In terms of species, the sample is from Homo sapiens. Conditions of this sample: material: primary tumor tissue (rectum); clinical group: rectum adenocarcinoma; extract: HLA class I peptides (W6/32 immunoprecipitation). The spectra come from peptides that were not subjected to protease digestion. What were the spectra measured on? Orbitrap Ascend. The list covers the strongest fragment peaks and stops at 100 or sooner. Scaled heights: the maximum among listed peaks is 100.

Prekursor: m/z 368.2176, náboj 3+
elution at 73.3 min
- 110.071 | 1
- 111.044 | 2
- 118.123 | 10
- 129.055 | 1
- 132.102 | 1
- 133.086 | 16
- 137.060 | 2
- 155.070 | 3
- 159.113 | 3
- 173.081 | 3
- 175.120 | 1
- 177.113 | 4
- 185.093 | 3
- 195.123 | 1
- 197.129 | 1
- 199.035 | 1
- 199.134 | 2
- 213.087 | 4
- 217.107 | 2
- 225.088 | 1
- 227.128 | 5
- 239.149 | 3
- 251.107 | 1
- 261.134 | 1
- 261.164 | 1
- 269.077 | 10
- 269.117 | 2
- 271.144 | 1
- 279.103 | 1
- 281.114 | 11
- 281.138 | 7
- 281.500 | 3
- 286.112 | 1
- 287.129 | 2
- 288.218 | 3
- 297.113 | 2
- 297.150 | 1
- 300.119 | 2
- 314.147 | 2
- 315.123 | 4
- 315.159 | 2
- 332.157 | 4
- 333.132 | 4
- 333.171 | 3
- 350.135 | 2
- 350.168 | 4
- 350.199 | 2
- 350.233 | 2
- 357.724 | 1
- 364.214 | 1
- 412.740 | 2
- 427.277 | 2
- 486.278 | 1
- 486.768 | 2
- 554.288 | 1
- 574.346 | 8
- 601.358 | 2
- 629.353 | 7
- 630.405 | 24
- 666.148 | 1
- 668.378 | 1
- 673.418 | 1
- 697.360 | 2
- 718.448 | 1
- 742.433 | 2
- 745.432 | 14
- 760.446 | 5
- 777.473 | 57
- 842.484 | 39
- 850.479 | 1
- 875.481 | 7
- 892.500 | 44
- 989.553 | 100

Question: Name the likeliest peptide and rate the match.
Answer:
1) LPRPHLQEL (0.90)

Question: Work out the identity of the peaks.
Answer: imm. H 110.071 | y1 132.102 | b3-H2O++ 175.120 | b6++ 357.724 | b8++ 486.278 | y8-NH3++ 486.768 | b5 601.358 | y7-NH3 875.481 | y7 892.500 | y8 989.553